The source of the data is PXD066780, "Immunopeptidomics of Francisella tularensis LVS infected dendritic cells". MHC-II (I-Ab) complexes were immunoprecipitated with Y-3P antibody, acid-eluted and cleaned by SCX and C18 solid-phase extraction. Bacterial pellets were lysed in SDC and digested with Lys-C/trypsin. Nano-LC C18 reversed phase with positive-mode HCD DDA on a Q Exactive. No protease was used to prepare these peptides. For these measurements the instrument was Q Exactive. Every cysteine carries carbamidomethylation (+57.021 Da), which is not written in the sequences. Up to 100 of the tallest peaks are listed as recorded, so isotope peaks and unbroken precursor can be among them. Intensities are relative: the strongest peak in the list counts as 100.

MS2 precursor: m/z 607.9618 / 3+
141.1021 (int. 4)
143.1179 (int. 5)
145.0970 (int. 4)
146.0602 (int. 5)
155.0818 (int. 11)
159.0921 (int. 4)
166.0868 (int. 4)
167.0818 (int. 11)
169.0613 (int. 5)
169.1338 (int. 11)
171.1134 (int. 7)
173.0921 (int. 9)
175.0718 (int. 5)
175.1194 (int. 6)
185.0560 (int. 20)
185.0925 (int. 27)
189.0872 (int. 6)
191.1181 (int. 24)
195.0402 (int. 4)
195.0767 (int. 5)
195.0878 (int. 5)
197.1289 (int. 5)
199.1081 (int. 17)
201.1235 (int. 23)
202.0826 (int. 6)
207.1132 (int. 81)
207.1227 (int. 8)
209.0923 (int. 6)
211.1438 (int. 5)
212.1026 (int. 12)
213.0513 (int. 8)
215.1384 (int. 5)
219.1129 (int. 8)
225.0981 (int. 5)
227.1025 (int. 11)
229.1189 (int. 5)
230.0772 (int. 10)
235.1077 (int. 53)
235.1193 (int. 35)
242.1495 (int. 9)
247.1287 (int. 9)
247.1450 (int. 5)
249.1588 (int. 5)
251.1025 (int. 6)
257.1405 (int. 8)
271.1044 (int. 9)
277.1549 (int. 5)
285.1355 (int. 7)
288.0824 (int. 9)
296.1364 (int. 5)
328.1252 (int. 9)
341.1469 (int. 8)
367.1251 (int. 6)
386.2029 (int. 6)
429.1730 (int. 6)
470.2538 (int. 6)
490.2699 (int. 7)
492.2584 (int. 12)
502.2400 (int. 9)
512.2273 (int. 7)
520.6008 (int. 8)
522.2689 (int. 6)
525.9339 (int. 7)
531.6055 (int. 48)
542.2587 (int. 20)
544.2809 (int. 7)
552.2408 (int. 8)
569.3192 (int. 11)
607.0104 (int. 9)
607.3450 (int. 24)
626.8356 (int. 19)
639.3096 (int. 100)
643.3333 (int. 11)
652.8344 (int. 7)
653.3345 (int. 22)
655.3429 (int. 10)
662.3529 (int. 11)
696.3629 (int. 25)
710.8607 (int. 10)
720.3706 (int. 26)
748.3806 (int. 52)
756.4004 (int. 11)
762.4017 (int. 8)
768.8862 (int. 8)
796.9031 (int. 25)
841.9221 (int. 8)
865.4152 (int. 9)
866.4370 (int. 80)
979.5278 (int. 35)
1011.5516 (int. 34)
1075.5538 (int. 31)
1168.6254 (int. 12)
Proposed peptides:
1) DNPGGETATPRAILTGHD: 0.99
Modified residues: none
Intensity explained: 21%
Cleavages seen: 9 of 17
Protein match: Lipopolysaccharide-responsive and beige-like anchor protein (Lrba, Q9ESE1)
Species: Mus musculus
Observed mass: 1820.864 Da
Order not shown by the fragments: D1-N2, G4-E6, T7-T9, P10-A12, H17-D18
Explained peaks: 202.0826 -> a2, 213.0513 -> b2-NH3, 230.0772 -> b2, 271.1044 -> y2, 328.1252 -> y3, 367.1251 -> b4-NH3, 429.1730 -> y4, 490.2699 -> y9²⁺, 531.6055 -> y16³⁺, 542.2587 -> y5, 626.8356 -> y12²⁺, 655.3429 -> y6, 710.8607 -> y14-H2O²⁺, 748.3806 -> y15²⁺, 796.9031 -> y16²⁺, 979.5278 -> y9